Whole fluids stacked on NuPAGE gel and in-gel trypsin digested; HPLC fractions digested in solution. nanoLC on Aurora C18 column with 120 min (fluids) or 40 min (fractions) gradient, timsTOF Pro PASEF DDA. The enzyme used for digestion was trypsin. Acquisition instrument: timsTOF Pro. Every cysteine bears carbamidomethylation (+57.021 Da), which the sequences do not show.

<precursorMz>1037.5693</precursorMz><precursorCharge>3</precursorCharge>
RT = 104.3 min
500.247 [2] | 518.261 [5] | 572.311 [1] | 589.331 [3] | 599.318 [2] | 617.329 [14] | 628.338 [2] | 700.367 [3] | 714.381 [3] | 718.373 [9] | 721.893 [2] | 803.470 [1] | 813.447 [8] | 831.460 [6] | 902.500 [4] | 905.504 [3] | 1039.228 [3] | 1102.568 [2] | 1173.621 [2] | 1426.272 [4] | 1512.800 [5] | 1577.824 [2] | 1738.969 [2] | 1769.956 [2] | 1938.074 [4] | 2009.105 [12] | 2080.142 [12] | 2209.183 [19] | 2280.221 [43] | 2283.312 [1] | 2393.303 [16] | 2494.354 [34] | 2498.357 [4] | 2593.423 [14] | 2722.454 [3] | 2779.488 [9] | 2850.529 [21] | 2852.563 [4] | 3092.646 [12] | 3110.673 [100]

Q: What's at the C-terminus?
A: Residue: lysine (K).

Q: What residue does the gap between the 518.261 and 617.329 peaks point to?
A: Gap of 99.068 observed, consistent with residue mass 99.068 for valine (V).

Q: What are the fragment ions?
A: y11++ 628.338, y14 +ASV 1512.800, y15++ +L 813.447, y16 +L 1738.969, y17++ +A 905.504, y18 +Q 1938.074, y19 +A 2009.105, y20 +A 2080.142, y21 +E 2209.183, y22 +A 2280.221, y23 +I 2393.303, y24 +T 2494.354, y25 +V 2593.423, y26 +E 2722.454, y27 +G 2779.488, y28 +A 2850.529, b5 518.261, b6 +V 617.329, b7 +T 718.373, b8 +I 831.460, b9 +A 902.500, b11 +EA 1102.568, b12 +A 1173.621, b5-H2O 500.247, b6-H2O 599.318, b7-H2O 700.367, a6 589.331, p 3110.673

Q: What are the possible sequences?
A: FLAGEVTIAEAAQALLASVHMVTADLEVIK 99%

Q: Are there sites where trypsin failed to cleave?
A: Zero missed sites.